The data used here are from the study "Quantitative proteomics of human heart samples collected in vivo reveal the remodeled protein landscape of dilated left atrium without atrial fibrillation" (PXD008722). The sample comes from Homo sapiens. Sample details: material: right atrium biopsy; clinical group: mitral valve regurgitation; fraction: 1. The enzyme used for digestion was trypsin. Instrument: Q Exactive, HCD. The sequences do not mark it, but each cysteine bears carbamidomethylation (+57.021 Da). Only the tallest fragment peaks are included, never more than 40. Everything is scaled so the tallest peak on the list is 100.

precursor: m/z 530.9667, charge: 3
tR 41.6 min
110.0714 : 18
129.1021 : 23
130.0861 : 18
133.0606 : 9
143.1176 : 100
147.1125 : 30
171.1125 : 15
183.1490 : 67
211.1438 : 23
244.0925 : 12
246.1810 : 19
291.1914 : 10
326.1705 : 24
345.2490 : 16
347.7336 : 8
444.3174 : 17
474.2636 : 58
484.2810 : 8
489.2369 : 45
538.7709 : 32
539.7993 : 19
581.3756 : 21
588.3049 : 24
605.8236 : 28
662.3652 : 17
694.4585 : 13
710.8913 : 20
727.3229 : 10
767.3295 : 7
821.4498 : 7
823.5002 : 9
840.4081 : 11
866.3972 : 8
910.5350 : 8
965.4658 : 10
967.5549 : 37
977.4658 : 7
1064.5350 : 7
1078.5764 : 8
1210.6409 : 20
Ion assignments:
imm H	110.0714
y1-H2O	129.1021
y1-NH3	130.0861
a2	143.1176
y1	147.1125
b2	171.1125
int. IP-CO	183.1490
int. IP	211.1438
int. DQ	244.0925
y2	246.1810
y5++	291.1914
int. PLD	326.1705
y3	345.2490
y6++	347.7336
y4	444.3174
y13+++	474.2636
y9++	484.2810
y10-NH3++	539.7993
y5	581.3756
y11++	605.8236
y12++	662.3652
y6	694.4585
y13++	710.8913
y7	823.5002
y8	910.5350
y9	967.5549
y11	1210.6409
Best candidate: GIPLDQGSELHVVVK
Est. probability: 99%
Chemical formula: C71H119N19O22 | Calculated monoisotopic mass: 1589.8777 Da | Mass error: +0.4 ppm | Matched intensity: 78% | Bond coverage: 12 of 14 | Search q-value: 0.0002 | Observed mass: 1589.878 Da | Order not fixed by the main ion series: G1-I2, D5-Q6